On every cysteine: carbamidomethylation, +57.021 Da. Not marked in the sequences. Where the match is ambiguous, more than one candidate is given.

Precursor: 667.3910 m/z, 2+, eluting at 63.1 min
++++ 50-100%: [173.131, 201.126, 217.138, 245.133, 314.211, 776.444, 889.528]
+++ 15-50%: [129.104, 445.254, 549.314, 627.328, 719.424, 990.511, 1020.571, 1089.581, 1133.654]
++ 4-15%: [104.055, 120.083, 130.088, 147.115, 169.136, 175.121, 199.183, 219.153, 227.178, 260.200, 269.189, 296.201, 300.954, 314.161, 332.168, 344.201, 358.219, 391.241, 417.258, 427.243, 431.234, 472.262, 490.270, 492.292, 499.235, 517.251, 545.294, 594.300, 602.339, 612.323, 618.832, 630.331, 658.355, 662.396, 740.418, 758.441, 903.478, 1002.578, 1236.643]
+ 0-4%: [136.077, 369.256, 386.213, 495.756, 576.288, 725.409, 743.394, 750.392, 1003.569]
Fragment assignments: 104.06 immonium M, 129.10 y1-H2O, 130.09 y1-NH3, 147.12 y1, 173.13 a2, 199.18 int IL-CO, 201.13 b2, 217.14 int LM-CO, 227.18 int IL, 245.13 int LM, 260.20 y2, 296.20 b3-H2O, 314.21 b3, 358.22 int ILM, 391.24 y3, 417.26 a4, 427.24 b4-H2O, 445.25 b4, 492.29 y4, 549.31 y5, 662.40 y6, 719.42 y7, 776.44 y8, 889.53 y9, 1020.57 y10, 1133.65 y11
Peptide candidates: {"SILMLGGIGTMLK": "99%"}
Calculated monoisotopic mass: 1332.7509 Da
Error: +12.4 ppm
Intensity explained: 74%
Bond coverage: 11 of 12
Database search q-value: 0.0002
Measured neutral mass: 1332.767 Da
Stretches of unproven order: S1-I2

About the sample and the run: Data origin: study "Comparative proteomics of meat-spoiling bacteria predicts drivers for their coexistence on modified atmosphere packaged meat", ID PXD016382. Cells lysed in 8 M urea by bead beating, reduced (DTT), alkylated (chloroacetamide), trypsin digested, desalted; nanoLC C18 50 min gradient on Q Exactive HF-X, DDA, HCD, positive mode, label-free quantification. The sample: material: bacterial cells; medium: meat simulation medium; time: exponential growth phase. Protein cleavage by trypsin. Mass spectrometer Q Exactive HF-X, fragmentation HCD.